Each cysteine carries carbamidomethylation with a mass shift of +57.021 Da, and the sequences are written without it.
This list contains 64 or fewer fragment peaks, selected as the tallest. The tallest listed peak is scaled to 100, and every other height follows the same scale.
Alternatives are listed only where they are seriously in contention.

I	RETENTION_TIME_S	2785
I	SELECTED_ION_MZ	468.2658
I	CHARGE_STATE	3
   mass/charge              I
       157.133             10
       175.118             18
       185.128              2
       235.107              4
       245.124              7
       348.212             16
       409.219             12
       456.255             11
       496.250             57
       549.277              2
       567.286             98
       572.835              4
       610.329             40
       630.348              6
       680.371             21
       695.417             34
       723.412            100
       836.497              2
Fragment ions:
* 175.118 = y(1) +R
* 409.219 = y(3) +FS
* 496.250 = y(4) +S
* 567.286 = y(5) +A
* 680.371 = y(6) +I
* 185.128 = b(2) +LA
* 456.255 = b(4) +RN[+0.9840]
* 610.329 = b(6) +PG
* 723.412 = b(7) +L
* 836.497 = b(8) +I
* 245.124 = y(2)-NH3
* 549.277 = y(5)-H2O
* 157.133 = a(2)
* 695.417 = a(7)
* 235.107 = SF internal
Possible identities:
1. LARN[+0.9840]PGLIASFSR [firm]
Modifications: deamidation on N4
Calculated monoisotopic mass: 1401.7728 Da
Mass error: +1.9 ppm
Bonds covered: 8 of 12
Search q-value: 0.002
Precursor neutral mass: 1401.776 Da
Residues whose order the peaks leave open: L1-A2, R3-N4, P5-G6, F11-S12

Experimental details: Proteins were subjected to digestion with trypsin. Instrument: Q Exactive.